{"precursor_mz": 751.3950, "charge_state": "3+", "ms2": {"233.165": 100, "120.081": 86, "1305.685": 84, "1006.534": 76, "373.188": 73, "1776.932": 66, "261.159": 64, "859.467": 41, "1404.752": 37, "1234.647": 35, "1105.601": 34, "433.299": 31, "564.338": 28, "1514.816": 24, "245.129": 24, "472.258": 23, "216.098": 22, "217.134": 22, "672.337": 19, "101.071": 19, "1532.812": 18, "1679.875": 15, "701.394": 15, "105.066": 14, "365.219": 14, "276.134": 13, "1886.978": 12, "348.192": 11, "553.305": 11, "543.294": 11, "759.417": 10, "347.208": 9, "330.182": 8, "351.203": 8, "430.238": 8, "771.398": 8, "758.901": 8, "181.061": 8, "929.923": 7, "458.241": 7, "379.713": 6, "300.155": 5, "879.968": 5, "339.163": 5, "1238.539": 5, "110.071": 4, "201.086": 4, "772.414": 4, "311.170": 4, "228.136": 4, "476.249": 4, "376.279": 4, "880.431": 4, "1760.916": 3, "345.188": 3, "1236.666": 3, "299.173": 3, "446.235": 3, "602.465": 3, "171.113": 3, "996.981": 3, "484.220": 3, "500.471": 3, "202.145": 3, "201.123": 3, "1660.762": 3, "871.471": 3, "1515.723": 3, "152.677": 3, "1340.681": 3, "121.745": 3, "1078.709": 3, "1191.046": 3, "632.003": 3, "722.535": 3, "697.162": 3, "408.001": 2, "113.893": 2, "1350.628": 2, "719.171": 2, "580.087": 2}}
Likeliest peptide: FLSQPFQVAEVFTGHMGK[+229.1629]
Match confidence: 99%
Theoretical neutral mass: 2251.1663 Da
Error: -1.4 ppm
Intensity explained: 85%
Source protein: ATP synthase F(1) complex catalytic subunit beta, mitochondrial (Atp5f1b, P56480)
Fragment assignments: y1 (376.28) | y2 (433.30) | y3 (564.34) | y4 (701.39) | y4^2 (351.20) | y5^2 (379.71) | y6 (859.47) | y6^2 (430.24) | y7 (1006.53) | y8 (1105.60) | y8^2 (553.31) | y9 (1234.65) | y10 (1305.69) | y11 (1404.75) | y12 (1532.81) | y13 (1679.88) | y14 (1776.93) | b2 (261.16) | b3 (348.19) | b4 (476.25) | y14-H2O^2 (879.97) | y15-H2O (1886.98) | b3-H2O (330.18) | b4-H2O (458.24) | a2 (233.17) | internal VA (171.11) | internal AE (201.09) | internal LS (201.12) | internal SQ (216.10) | internal PF-CO (217.13) | internal QV (228.14) | internal PF (245.13) | internal FQ (276.13) | internal QVA (299.17) | internal VAE (300.16) | internal QPF (373.19) | internal PFQV (472.26) | internal PFQVA (543.29) | internal PFQVAE (672.34) | imm Q (101.07) | imm H (110.07) | imm F (120.08)

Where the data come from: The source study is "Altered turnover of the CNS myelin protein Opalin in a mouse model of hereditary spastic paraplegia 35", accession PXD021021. Sample organism: Mus musculus. Experimental condition: material: brain myelin; mixed conditions: wild type and FA2H knockout at 6, 13 and 17 months. Digestion protease: trypsin. Mass spectrometer: LTQ Orbitrap Velos. Charge deconvolution was applied to those fragments whose charge was readable.